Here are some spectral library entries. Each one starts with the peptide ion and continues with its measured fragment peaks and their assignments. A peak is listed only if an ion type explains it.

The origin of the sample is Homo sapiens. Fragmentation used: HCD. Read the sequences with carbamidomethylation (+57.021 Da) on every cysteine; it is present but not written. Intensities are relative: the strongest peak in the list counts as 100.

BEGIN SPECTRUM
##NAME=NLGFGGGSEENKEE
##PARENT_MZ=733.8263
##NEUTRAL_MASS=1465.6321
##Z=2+
m/z:120.0816 intensity:19 assignment:Imm-F
m/z:148.0612 intensity:6 assignment:y1
m/z:177.1031 intensity:10 assignment:internal GF-28
m/z:200.1404 intensity:100 assignment:a2
m/z:205.0982 intensity:6 assignment:internal GF
m/z:211.1091 intensity:10 assignment:b2-17
m/z:228.1354 intensity:88 assignment:b2
m/z:243.1462 intensity:6 assignment:internal NK
m/z:259.0932 intensity:13 assignment:y2-18
m/z:262.1198 intensity:4 assignment:internal GFG
m/z:268.1300 intensity:8 assignment:b3-17
m/z:285.1571 intensity:52 assignment:b3
m/z:319.1410 intensity:3 assignment:internal GFGG
m/z:372.1896 intensity:4 assignment:internal ENK
m/z:404.2317 intensity:8 assignment:a4
m/z:405.1975 intensity:12 assignment:y3
m/z:432.2252 intensity:5 assignment:b4
m/z:501.2376 intensity:4 assignment:y4-18
m/z:519.2438 intensity:16 assignment:y4
m/z:630.2755 intensity:4 assignment:y5-18
m/z:631.2577 intensity:3 assignment:y5-17
m/z:648.2858 intensity:8 assignment:y5
m/z:759.3255 intensity:9 assignment:y6-18
m/z:777.3224 intensity:9 assignment:y6
m/z:864.3611 intensity:5 assignment:y7
m/z:921.3794 intensity:8 assignment:y8
m/z:961.3788 intensity:4 assignment:y9-17
m/z:978.4079 intensity:17 assignment:y9
m/z:1017.4214 intensity:9 assignment:y10-18
m/z:1018.4090 intensity:12 assignment:y10-17
m/z:1035.4290 intensity:64 assignment:y10
m/z:1045.4215 intensity:5 assignment:b11-17
m/z:1182.4948 intensity:18 assignment:y11
m/z:1221.4958 intensity:5 assignment:y12-18
m/z:1222.5038 intensity:9 assignment:y12-17
m/z:1239.5199 intensity:62 assignment:y12
END SPECTRUM
Conf.: 0.99

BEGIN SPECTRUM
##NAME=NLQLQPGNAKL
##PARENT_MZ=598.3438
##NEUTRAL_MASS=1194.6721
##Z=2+
m/z:101.0708 intensity:34 assignment:Imm-Q
m/z:132.1019 intensity:3 assignment:y1
m/z:200.1394 intensity:100 assignment:a2
m/z:214.1535 intensity:4 assignment:internal LQ-28
m/z:228.1341 intensity:28 assignment:b2
m/z:242.1496 intensity:20 assignment:internal LQ
m/z:260.1971 intensity:11 assignment:y2
m/z:269.1243 intensity:11 assignment:internal PGN
m/z:331.2345 intensity:5 assignment:y3
m/z:338.1819 intensity:4 assignment:b3-18
m/z:339.1670 intensity:8 assignment:b3-17
m/z:340.1617 intensity:21 assignment:internal PGNA
m/z:356.1929 intensity:49 assignment:b3
m/z:370.2081 intensity:6 assignment:internal QLQ
m/z:445.2800 intensity:3 assignment:y4
m/z:468.2584 intensity:25 assignment:internal PGNAK
m/z:469.2779 intensity:10 assignment:b4
m/z:502.2996 intensity:4 assignment:y5
m/z:582.3234 intensity:6 assignment:y6-17
m/z:710.3834 intensity:23 assignment:y7-17
m/z:727.4099 intensity:12 assignment:y7
m/z:840.4907 intensity:24 assignment:y8
m/z:951.5276 intensity:18 assignment:y9-17
m/z:968.5518 intensity:21 assignment:y9
END SPECTRUM
Conf.: 0.99